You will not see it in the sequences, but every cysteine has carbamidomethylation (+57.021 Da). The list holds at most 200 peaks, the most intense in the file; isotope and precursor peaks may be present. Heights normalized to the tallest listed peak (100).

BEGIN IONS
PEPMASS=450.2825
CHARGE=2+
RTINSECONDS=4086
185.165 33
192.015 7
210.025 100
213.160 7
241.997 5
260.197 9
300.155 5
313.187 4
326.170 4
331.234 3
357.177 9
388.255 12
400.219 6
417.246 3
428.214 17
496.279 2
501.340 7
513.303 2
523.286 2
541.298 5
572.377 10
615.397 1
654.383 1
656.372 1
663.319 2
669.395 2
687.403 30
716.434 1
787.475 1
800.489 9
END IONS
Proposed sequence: VLDALGAIK, 0.99
PTMs: none | Theoretical neutral mass: 898.5488 Da | Mass error: +1.9 ppm | Intensity explained: 47% | Cleavages seen: 7 of 8 | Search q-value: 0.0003 | Protein match: Carbonic anhydrase (CAHZ, B5X3I8) | Location: 159-167 | Observed mass: 898.550 Da | Residues whose order the peaks leave open: I8-K9
Peaks accounted for: a2 at 185.165, y7 at 687.403, y4 at 388.255, y6 at 572.377, y2 at 260.197, DALG internal at 357.177, y8 at 800.489, y5 at 501.340, b2 at 213.160, LDA internal at 300.155, ALGA internal at 313.187, y3 at 331.234, y7-H2O at 669.395

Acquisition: Sample origin: Salmo salar. Sample conditions: material: blood plasma. Protease used: trypsin. MS instrument: Q Exactive.